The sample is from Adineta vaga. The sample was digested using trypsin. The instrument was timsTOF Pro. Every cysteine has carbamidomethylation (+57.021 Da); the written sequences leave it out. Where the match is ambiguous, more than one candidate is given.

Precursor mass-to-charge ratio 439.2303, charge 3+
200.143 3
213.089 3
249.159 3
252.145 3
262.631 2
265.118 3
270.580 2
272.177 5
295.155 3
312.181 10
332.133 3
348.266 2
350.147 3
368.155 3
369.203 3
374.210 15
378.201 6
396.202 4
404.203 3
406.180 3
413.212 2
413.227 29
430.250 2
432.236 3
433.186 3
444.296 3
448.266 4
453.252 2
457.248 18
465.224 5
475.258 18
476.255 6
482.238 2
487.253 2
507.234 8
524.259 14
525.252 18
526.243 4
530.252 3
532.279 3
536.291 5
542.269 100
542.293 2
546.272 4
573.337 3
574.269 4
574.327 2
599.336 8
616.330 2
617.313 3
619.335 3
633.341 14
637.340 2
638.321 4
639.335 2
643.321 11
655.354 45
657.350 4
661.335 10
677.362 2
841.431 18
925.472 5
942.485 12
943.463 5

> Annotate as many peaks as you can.
262.631 → y4-H2O(2+)
265.118 → int. YT
295.155 → y2-NH3
312.181 → y2
350.147 → int. ETH-H2O
368.155 → int. ETH
374.210 → b3
378.201 → int. LYT
396.202 → y3-NH3
413.227 → y3
457.248 → b4-H2O
475.258 → b4
524.259 → y4-H2O
525.252 → y4-NH3
542.269 → y4
633.341 → a5
637.340 → y5-H2O
638.321 → y5-NH3
643.321 → b5-H2O
655.354 → y5
661.335 → b5
841.431 → y6
942.485 → y7

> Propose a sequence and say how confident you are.
#1 PLYTWIETHR | 0.99